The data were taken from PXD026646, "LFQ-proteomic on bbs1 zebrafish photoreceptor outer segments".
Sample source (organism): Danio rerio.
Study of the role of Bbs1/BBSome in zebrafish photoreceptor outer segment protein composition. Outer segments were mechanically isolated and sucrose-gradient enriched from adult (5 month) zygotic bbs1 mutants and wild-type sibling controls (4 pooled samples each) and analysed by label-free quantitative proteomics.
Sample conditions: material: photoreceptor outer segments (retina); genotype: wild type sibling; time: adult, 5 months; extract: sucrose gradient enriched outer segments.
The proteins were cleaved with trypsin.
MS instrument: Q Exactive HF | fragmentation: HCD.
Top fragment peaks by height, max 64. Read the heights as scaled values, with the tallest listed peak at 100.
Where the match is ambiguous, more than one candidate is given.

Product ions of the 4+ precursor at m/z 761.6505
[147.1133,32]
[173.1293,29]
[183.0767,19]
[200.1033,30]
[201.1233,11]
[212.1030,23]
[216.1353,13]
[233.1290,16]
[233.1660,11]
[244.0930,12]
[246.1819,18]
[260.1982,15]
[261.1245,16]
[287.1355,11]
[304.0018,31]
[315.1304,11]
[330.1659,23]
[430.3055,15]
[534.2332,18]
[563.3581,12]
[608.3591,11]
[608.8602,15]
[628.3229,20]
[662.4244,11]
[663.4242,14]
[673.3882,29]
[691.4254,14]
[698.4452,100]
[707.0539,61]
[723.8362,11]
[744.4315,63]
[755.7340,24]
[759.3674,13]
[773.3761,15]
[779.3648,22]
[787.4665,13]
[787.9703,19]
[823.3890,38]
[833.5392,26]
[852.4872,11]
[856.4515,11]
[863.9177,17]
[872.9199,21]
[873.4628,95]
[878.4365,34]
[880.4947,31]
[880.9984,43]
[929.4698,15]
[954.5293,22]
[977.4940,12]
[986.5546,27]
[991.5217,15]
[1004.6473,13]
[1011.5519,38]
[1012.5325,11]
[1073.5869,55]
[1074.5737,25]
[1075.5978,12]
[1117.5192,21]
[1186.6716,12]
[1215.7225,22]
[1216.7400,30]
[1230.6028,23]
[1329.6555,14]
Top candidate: AQSELVSASDEATRAEVLISIEANEAIVK, confident, 99%
Error: +0.3 ppm
Matched intensity: 38%
Bonds covered: 14 of 28
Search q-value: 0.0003
Protein match: ATP synthase F(1) complex subunit delta, mitochondrial (atp5f1d, Q6P1J5)
Residues: 128-156
Protein's organism: Danio rerio
Precursor neutral mass: 3042.573 Da
Explained peaks: [(147.1133, "y1"), (246.1819, "y2"), (430.3055, "y4"), (673.3882, "y6"), (744.4315, "y7"), (873.4628, "y8"), (986.5546, "y9"), (1073.5869, "y10"), (1186.6716, "y11"), (991.5217, "y28^3"), (200.1033, "b2"), (287.1355, "b3"), (823.3890, "b16^2"), (872.9199, "b17^2"), (929.4698, "b18^2"), (856.4515, "y8-NH3"), (183.0767, "b2-NH3"), (863.9177, "b17-H2O^2"), (977.4940, "b19-NH3^2"), (315.1304, "int(EAN)"), (330.1659, "int(SEL)")]